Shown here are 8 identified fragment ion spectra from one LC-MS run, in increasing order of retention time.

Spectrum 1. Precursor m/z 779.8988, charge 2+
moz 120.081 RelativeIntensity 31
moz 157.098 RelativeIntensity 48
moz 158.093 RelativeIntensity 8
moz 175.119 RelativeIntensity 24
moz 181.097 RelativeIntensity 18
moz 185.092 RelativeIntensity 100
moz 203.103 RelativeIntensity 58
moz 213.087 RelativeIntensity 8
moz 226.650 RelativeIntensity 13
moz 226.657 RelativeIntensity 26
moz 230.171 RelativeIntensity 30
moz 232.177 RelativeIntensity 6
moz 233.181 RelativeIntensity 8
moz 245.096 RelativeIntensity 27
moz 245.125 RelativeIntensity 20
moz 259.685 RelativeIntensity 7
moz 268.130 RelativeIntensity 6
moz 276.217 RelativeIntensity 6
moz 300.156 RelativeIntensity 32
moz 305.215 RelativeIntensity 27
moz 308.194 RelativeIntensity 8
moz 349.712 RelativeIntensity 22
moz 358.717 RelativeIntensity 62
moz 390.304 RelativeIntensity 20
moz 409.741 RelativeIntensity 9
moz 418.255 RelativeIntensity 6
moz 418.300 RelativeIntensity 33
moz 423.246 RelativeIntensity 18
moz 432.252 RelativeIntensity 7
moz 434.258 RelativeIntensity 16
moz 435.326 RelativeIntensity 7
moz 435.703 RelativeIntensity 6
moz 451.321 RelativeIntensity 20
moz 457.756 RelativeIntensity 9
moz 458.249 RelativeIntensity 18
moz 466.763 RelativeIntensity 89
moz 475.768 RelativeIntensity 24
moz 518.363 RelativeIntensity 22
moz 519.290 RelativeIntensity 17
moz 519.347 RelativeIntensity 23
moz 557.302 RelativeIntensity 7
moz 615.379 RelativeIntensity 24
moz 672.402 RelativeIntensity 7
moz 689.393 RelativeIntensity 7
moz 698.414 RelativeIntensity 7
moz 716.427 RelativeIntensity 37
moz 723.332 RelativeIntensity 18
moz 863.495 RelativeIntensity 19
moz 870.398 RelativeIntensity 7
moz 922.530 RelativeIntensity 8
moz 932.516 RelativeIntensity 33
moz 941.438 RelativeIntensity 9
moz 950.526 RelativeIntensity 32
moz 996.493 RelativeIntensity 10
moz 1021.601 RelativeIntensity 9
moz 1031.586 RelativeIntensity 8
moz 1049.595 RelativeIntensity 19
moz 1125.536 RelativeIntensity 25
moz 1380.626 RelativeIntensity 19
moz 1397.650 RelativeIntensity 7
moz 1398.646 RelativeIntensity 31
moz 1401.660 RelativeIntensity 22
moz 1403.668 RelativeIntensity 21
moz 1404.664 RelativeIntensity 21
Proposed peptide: [+304.2071]-EEC[+57.0215]FAVGSLSR
Conf.: 90%
Other contenders: none found
Chemical formula: C60[13C]7H108N16[15N]2O22S | Precursor neutral mass: 1557.783 Da | Order taken from the database: G7-S10
Labelled peaks:
mz,ion
175.119,y1
519.290,y5
689.393,y7
996.493,y9
1125.536,y10
434.258,b1
723.332,b3
870.398,b4
941.438,b5
158.093,y1-NH3
245.125,y2-NH3
120.081,imm. F
305.215,intact tag

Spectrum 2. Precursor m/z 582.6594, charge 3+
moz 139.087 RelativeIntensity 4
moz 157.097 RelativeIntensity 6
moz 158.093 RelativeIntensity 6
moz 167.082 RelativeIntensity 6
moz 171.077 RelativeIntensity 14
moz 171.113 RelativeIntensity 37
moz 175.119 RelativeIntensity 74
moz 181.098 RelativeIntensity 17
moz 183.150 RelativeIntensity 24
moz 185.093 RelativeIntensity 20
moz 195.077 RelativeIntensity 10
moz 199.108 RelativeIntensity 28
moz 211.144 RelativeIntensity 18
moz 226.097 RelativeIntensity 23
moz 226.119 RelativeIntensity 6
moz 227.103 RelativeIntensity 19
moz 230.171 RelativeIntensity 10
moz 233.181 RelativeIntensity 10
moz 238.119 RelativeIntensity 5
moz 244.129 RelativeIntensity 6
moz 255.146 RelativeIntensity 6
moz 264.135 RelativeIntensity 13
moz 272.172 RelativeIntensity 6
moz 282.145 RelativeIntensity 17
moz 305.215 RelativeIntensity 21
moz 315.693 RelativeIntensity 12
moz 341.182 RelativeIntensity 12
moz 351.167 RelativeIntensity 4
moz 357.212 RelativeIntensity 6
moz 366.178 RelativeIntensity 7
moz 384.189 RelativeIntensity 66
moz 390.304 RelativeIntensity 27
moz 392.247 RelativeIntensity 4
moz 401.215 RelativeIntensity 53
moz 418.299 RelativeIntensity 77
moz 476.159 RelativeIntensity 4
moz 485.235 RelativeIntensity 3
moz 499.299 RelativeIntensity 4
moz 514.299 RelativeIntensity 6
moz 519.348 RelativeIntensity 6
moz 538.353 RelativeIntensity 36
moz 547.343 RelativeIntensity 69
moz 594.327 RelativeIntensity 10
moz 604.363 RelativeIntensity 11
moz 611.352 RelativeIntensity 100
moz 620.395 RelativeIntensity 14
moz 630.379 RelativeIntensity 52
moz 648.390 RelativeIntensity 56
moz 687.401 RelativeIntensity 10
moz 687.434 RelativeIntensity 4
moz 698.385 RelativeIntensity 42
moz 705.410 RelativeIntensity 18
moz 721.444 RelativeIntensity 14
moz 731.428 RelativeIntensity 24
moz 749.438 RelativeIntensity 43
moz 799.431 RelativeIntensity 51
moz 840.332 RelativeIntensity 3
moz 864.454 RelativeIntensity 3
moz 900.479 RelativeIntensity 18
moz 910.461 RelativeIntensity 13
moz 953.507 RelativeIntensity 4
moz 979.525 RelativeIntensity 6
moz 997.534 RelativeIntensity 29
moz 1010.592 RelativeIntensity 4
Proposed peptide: [+304.2071]-LETTPTTSPLPER
Conf.: 99%
Other contenders: none found
Chemical formula: C70[13C]7H129N17[15N]2O26 | Precursor neutral mass: 1744.956 Da | Order taken from the database: P11-E12
Labelled peaks:
mz,ion
175.119,y1
401.215,y3
514.299,y4
611.352,y5
698.385,y6
799.431,y7
900.479,y8
997.534,y9
418.299,b1
547.343,b2
648.390,b3
749.438,b4
158.093,y1-NH3
384.189,y3-NH3
594.327,y5-NH3
341.182,y6-NH3^2
979.525,y9-H2O
630.379,b3-H2O
731.428,b4-H2O
390.304,a1
519.348,a2
620.395,a3
721.444,a4
157.097,int(SP-CO)
167.082,int(SP-H2O)
171.113,int(TP-CO)
181.098,int(TP-H2O)
183.150,int(PL-CO)
185.093,int(SP)
199.108,int(TP)
211.144,int(PL)
227.103,int(PE)
305.215,intact tag

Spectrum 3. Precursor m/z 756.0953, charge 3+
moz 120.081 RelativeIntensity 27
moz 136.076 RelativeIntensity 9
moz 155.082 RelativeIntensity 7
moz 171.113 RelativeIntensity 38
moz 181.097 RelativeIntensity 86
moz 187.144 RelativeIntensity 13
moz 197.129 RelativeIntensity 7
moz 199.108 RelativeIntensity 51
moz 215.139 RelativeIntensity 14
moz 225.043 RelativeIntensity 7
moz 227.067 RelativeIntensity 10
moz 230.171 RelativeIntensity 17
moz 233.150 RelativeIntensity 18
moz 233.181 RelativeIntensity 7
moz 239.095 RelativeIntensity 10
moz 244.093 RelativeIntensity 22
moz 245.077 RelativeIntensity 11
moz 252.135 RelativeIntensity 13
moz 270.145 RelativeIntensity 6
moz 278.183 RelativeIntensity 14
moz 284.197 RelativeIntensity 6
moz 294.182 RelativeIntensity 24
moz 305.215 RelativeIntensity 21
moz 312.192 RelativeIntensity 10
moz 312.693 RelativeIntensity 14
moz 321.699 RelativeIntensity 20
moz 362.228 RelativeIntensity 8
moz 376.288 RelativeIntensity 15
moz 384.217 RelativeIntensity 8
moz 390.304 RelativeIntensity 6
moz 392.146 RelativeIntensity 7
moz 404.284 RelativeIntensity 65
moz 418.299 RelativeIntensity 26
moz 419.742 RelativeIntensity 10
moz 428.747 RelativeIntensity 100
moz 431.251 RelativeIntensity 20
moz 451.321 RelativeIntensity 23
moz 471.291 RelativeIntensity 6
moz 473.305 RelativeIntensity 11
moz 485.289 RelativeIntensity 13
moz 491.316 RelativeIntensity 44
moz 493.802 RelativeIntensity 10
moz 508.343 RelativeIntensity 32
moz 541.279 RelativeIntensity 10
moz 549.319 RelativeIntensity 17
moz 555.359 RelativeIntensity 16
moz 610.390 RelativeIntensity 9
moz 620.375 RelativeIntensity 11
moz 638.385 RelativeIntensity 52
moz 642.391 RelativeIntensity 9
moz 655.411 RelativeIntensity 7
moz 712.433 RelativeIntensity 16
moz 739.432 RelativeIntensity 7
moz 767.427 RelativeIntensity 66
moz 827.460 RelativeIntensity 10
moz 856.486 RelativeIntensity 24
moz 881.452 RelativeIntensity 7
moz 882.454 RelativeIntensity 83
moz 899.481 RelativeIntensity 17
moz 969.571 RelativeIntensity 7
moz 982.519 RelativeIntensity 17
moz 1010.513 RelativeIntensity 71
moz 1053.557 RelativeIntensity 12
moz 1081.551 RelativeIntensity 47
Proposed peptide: [+304.2071]-IHSVDLQATGLDGFGK[+304.2071]
Conf.: 99%
Other contenders: none found
Chemical formula: C89[13C]14H166N22[15N]4O30 | Precursor neutral mass: 2265.264 Da | Order taken from the database: V4-D5, A8-L11
Labelled peaks:
mz,ion
451.321,y1
508.343,y2
655.411,y3
712.433,y4
827.460,y5
418.299,b1
555.359,b2
278.183,b2^2
642.391,b3
321.699,b3^2
856.486,b5
428.747,b5^2
969.571,b6
485.289,b6^2
549.319,b7^2
491.316,y2-NH3
638.385,y3-NH3
312.693,b3-H2O^2
362.228,b4-H2O^2
419.742,b5-H2O^2
899.481,b15-H2O^2
390.304,a1
120.081,imm. F
305.215,intact tag

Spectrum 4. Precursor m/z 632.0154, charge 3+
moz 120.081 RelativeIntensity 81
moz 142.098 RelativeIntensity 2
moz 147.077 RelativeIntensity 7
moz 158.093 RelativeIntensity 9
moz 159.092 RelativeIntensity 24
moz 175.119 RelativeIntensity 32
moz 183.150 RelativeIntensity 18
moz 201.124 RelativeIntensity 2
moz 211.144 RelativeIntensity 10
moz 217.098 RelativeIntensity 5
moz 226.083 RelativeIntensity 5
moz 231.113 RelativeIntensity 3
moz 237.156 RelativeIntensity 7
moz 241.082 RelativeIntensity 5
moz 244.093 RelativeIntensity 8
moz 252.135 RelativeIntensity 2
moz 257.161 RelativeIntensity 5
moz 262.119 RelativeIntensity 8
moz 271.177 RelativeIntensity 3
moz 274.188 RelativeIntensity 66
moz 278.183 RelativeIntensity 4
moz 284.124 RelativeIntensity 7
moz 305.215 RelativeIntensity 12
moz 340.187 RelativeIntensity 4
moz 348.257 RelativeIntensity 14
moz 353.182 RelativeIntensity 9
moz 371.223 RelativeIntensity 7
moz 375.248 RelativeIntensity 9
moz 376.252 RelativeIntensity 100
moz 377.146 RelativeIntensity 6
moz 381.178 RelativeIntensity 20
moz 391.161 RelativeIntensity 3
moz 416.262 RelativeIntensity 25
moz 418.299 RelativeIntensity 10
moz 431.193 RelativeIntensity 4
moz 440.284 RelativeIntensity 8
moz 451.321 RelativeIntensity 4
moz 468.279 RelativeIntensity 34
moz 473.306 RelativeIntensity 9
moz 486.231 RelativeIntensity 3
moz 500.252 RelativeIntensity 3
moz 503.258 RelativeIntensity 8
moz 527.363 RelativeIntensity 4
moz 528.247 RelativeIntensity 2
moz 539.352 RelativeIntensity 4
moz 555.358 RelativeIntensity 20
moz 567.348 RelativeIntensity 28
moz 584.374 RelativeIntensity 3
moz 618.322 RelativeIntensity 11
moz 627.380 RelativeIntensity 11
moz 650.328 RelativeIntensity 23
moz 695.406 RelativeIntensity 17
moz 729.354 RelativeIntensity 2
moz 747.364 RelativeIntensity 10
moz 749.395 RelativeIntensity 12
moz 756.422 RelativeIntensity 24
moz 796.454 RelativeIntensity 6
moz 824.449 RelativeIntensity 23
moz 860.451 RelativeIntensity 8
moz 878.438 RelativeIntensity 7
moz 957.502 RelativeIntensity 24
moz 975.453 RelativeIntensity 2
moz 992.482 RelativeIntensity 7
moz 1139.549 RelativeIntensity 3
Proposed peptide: [+304.2071]-YVQELPLESDGALR
Conf.: 99%
Other contenders: none found
Chemical formula: C78[13C]7H137N19[15N]2O27 | Precursor neutral mass: 1893.024 Da | Order taken from the database: S9-D10, G11-L13
Labelled peaks:
mz,ion
175.119,y1
416.262,y4
618.322,y6
747.364,y7
860.451,y8
957.502,y9
468.279,b1
567.348,b2
695.406,b3
824.449,b4
158.093,y1-NH3
271.177,y2-NH3
729.354,y7-H2O
440.284,a1
539.352,a2
796.454,a4
244.093,int(DGA)
340.187,int(ELP)
305.215,intact tag

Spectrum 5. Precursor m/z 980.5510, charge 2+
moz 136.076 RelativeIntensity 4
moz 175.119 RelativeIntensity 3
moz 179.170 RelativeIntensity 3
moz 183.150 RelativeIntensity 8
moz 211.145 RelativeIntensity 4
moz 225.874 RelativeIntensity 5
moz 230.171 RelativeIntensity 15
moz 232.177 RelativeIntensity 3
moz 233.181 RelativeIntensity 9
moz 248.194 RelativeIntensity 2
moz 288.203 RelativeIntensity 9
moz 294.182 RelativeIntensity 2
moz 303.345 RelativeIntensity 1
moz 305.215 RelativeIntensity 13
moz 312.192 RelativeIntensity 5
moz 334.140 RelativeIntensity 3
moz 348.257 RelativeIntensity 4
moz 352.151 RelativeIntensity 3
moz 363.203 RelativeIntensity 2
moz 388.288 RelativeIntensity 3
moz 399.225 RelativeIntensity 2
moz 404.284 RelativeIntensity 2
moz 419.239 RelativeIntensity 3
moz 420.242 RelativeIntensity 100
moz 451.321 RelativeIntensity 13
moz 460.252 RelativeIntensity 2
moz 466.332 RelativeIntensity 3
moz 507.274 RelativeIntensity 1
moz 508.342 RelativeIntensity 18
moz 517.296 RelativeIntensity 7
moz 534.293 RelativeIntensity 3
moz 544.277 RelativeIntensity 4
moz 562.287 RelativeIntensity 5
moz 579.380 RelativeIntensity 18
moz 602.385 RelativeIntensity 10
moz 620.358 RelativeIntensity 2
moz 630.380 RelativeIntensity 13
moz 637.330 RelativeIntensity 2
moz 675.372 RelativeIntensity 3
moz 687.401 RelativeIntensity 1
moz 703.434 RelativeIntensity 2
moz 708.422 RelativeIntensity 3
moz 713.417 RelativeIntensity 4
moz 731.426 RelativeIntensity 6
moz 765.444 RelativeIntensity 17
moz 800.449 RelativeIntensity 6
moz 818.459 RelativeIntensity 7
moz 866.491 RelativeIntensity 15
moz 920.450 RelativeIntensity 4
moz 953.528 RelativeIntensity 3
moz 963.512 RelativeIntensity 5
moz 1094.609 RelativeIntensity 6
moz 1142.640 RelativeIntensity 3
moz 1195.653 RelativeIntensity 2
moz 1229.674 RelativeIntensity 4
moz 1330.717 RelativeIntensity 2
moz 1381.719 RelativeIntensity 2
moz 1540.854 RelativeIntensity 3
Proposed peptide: [+304.2071]-DPITSYLTGEAGK[+304.2071]
Conf.: 99%
Other contenders: none found
Chemical formula: C75[13C]14H144N16[15N]4O28 | Precursor neutral mass: 1959.087 Da | Order taken from the database: Y6-L7
Labelled peaks:
mz,ion
451.321,y1
508.342,y2
579.380,y3
708.422,y4
765.444,y5
866.491,y6
1142.640,y8
1229.674,y9
1330.717,y10
1540.854,y12
420.242,b1
517.296,b2
630.380,b3
731.426,b4
818.459,b5
1094.609,b7
1195.653,b8
1381.719,b10
713.417,b4-H2O
800.449,b5-H2O
963.512,b6-H2O
602.385,a3
703.434,a4
183.150,int(PI-CO)
211.145,int(PI)
294.182,int(PIT-H2O)
312.192,int(PIT)
334.140,int(TSY-H2O)
352.151,int(TSY)
399.225,int(PITS)
562.287,int(PITSY)
675.372,int(PITSYL)
136.076,imm. Y
305.215,intact tag

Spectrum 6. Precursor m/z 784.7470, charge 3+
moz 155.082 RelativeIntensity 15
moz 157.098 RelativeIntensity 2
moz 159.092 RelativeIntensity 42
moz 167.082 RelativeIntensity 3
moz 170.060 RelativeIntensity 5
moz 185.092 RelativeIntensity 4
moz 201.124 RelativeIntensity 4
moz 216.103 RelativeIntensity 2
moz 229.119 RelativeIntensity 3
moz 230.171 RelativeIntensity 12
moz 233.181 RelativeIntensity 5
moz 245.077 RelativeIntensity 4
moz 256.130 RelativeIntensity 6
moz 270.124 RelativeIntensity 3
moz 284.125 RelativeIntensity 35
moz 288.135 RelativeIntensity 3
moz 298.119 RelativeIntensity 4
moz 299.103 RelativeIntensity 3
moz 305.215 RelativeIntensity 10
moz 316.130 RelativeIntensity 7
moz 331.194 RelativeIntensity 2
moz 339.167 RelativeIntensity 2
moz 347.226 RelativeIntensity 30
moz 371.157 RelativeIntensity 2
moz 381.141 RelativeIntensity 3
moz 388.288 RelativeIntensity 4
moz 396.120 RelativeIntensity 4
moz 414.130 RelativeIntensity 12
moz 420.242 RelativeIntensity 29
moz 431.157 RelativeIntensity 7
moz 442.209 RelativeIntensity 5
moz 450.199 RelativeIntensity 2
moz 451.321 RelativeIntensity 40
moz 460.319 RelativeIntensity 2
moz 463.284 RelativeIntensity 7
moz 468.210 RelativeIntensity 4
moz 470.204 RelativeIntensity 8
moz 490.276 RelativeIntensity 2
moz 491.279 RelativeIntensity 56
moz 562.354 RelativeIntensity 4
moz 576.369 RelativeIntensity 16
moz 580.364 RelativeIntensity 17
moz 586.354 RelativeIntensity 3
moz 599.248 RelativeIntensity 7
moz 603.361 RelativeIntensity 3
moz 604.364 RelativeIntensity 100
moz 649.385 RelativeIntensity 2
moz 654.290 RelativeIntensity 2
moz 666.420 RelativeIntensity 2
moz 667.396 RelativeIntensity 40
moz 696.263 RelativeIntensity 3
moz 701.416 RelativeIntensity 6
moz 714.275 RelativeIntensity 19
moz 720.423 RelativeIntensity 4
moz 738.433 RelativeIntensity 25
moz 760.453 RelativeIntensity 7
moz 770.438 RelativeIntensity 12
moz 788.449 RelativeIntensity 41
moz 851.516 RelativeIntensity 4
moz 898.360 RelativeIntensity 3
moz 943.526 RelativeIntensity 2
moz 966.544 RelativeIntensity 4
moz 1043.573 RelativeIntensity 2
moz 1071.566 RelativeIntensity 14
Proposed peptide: [+304.2071]-DALPSPGEWEDLASEK[+304.2071]
Conf.: 99%
Other contenders: none found
Chemical formula: C92[13C]14H164N20[15N]4O35 | Precursor neutral mass: 2351.219 Da | Order taken from the database: P6-E8, W9-E10
Labelled peaks:
mz,ion
451.321,y1
580.364,y2
667.396,y3
738.433,y4
851.516,y5
966.544,y6
420.242,b1
491.279,b2
604.364,b3
701.416,b4
788.449,b5
1071.566,b8
562.354,y2-H2O
649.385,y3-H2O
720.423,y4-H2O
586.354,b3-H2O
770.438,b5-H2O
463.284,a2
576.369,a3
760.453,a5
1043.573,a8
155.082,int(PG)
157.098,int(PS-CO)
167.082,int(PS-H2O)
185.092,int(PS)
201.124,int(DL-CO)
229.119,int(DL)
245.077,int(ED)
284.125,int(PGE)
288.135,int(EW-CO)
298.119,int(EW-H2O)
316.130,int(EW)
339.167,int(PSPG)
371.157,int(SPGE)
431.157,int(WED)
468.210,int(PSPGE)
470.204,int(PGEW)
599.248,int(PGEWE)
654.290,int(PSPGEW)
714.275,int(PGEWED)
159.092,imm. W
305.215,intact tag

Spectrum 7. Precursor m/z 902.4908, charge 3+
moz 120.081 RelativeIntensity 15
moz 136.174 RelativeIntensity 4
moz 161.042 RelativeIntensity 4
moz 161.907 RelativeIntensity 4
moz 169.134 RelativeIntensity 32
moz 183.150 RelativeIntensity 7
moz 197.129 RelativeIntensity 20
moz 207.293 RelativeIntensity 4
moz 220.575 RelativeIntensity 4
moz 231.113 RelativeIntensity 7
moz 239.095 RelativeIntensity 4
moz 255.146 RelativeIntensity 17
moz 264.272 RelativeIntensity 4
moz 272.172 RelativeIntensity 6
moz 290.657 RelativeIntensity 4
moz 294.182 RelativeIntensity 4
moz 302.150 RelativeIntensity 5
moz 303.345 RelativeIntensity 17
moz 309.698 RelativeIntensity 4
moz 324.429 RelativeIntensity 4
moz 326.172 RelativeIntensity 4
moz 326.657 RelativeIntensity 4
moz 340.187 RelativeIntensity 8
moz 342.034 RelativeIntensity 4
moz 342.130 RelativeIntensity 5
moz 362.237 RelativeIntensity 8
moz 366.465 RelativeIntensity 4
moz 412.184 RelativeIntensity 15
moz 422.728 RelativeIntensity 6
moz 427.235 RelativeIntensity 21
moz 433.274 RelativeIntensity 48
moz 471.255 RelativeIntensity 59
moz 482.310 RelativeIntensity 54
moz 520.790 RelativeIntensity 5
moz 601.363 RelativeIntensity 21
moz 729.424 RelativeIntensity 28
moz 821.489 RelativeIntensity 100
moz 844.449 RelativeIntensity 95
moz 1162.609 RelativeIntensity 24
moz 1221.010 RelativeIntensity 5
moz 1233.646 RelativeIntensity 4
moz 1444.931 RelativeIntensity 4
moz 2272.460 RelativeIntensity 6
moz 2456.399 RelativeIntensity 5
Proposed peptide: [+304.2071]-GAPAQDPVFTALAPEDPLEPLPR
Conf.: 90%
Other contenders: none found
Chemical formula: C117[13C]7H194N28[15N]2O37 | Precursor neutral mass: 2704.451 Da | Order taken from the database: P3-A4, P7-L12, P14-D16, P17-E19, P20-L21, P22-R23
Labelled peaks:
mz,ion
272.172,y2
482.310,y4
821.489,y7
1162.609,y10
1233.646,y11
362.237,b1
433.274,b2
601.363,b4
729.424,b5
844.449,b6
255.146,y2-NH3
169.134,int(PV-CO)
197.129,int(PV)
326.172,int(DPL)
340.187,int(PLE)
342.130,int(PED)
412.184,int(PAQD)
120.081,imm. F

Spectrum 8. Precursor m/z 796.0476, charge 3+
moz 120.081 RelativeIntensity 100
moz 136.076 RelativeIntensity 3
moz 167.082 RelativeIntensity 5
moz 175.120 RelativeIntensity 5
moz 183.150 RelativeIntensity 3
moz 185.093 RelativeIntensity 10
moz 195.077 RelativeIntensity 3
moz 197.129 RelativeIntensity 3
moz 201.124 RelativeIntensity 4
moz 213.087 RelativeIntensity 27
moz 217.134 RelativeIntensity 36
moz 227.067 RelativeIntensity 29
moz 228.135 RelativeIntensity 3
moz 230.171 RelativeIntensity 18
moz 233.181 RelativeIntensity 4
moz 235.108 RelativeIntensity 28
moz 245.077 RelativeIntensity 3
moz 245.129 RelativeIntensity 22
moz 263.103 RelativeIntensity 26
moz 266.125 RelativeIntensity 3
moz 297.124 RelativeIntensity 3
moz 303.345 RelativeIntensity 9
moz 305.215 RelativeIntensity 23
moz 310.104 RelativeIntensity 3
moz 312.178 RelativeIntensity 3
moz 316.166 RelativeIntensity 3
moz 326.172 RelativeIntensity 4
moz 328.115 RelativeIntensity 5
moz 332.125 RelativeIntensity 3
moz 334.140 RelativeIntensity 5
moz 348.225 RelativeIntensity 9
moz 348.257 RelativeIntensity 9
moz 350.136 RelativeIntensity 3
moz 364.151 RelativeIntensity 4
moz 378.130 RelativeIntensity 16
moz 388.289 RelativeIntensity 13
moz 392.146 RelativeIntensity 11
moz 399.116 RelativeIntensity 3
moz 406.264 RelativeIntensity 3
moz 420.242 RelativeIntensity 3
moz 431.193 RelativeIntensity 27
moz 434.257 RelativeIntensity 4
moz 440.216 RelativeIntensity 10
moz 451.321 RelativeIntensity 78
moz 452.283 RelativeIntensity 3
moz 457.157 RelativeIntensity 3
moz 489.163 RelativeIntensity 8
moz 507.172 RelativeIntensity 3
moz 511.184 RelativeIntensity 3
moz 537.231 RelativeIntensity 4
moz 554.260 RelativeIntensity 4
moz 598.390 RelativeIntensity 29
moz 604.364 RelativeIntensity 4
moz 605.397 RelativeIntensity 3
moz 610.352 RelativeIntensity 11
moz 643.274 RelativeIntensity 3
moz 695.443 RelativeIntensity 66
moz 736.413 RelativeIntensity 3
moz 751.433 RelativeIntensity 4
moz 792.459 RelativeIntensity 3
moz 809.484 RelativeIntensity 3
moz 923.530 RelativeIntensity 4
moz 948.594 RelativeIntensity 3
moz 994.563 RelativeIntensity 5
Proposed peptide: [+42.0106]-SDFDSNPFADPDLNNPFK[+304.2071]
Conf.: 90%
Other contenders: none found
Chemical formula: C101[13C]7H153N23[15N]2O36 | Precursor neutral mass: 2385.121 Da | Order taken from the database: S1-D2, S5-L13
Labelled peaks:
mz,ion
451.321,y1
598.390,y2
695.443,y3
348.225,y3^2
809.484,y4
923.530,y5
245.077,b2
392.146,b3
507.172,b4
792.459,y4-NH3
227.067,b2-H2O
489.163,b4-H2O
364.151,a3
185.093,int(DP-CO)
213.087,int(DP)
217.134,int(PF-CO)
228.135,int(LN)
235.108,int(DF-CO)
245.129,int(PF)
263.103,int(DF)
316.166,int(PFA)
326.172,int(PDL)
328.115,int(DPD)
332.125,int(FDS-H2O)
334.140,int(FAD)
350.136,int(FDS)
378.130,int(DFD)
431.193,int(PFAD)
440.216,int(PDLN)
554.260,int(PDLNN)
643.274,int(PFADPD)
120.081,imm. F
305.215,intact tag

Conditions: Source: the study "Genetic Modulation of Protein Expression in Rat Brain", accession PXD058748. The sample comes from Rattus norvegicus. Experimental condition: material: whole brain. Proteins were cut into peptides with trypsin. Mass spectrometer Orbitrap Fusion, fragmentation HCD.